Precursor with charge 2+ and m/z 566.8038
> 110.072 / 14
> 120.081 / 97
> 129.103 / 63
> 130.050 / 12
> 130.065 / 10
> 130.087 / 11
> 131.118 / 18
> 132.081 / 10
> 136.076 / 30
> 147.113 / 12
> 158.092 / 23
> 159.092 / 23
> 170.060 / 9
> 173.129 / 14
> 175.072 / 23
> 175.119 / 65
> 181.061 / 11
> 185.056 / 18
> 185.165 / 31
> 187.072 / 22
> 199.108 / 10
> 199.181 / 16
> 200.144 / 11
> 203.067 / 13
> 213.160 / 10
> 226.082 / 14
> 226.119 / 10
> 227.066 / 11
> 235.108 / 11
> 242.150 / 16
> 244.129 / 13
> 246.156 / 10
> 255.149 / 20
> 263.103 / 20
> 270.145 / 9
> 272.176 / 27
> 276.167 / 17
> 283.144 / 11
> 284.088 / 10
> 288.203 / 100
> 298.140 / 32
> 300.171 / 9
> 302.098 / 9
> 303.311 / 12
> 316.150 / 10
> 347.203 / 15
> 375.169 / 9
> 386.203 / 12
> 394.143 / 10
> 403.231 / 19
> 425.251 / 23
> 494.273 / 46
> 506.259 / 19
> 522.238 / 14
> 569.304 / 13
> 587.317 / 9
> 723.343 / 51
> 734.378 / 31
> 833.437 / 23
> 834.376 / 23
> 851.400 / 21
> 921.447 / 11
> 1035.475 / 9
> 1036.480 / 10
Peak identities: 175.119 (y1 +R), 276.167 (y2 +T), 506.259 (y4 +TE), 833.437 (y7 +VLD), 300.171 (b2 +WL), 158.092 (y1-NH3), 272.176 (a2), 159.092 (W immonium)
Best hit: WLVLDTETR (very high, 99%)
Molecular formula: C51H81N13O16 | Calculated monoisotopic mass: 1131.5924 Da | Precursor error: +0.6 ppm | Backbone bonds with an ion: 4 of 8 | Organism: Mus musculus | Order not shown by the fragments: W1-L2, V3-D5, T6-E7
Another precursor seems to contribute: VIKDFMIQGGDFTAR, 3+, precursor 566.63. Ions: 213.160 (b2), 246.156 (y2), 347.203 (y3), 494.273 (y4), 723.343 (y7), 851.400 (y8)

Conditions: Biological source: Mus musculus. AT2 cells isolated, proteins extracted by MPLEx, reduced, alkylated, trypsin digested, C18 desalted; nanoLC (70 cm C18) on Q Exactive HF-X, data-dependent HCD, label-free. Sample conditions: strain: C57BL/6J; material: isolated lung alveolar type 2 cells; genotype: Sftpc I73T knock-in with Emc3 deletion in AT2 cells (I73T/CreERT;Emc3 flox/flox). The digesting enzyme was trypsin. Fragmented using HCD.